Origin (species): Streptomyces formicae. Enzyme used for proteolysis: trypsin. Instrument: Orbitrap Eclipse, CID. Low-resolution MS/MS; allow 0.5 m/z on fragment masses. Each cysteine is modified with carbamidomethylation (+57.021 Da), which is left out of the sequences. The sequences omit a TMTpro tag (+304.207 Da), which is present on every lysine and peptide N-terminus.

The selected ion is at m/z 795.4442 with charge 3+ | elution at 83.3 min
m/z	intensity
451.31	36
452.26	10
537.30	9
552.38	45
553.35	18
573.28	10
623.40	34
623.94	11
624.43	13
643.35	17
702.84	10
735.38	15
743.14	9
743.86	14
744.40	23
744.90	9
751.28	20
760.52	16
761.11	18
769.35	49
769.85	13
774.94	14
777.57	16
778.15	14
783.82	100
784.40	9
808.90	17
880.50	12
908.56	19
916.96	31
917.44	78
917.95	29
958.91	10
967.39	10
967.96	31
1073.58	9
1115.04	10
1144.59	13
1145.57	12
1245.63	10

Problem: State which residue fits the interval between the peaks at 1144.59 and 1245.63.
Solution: It works out to 101.04, which fits threonine (T) (residue mass 101.05).

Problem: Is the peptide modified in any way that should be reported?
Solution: No, none to report.

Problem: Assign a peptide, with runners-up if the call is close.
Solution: NLDLLAEATGTTEQATK - confident

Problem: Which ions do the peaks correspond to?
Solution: 917.44: b(15)^2 | 552.38: y(2) | 451.31: y(1) | 623.40: y(3) | 967.96: b(16)^2 | 553.35: y(2) iso1 | 760.52: b(4) | 743.86: b(12)-H2O^2 | 1144.59: b(8) | 880.50: y(5) | 702.84: b(11)^2 | 1245.63: b(9) | 573.28: b(8)^2 | 452.26: y(1) iso1 | 1073.58: b(7)

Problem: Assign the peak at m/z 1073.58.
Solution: The peak at m/z 1073.58 is the ion b(7), which here means the first 7 residues (NLDLLAE), charge 1+.

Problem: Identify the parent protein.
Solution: Ferric hydroxamate ABC transporter, periplasmic substrate binding protein FhuD (KY5_0692c, A0A291Q1U5), residues 159 to 175.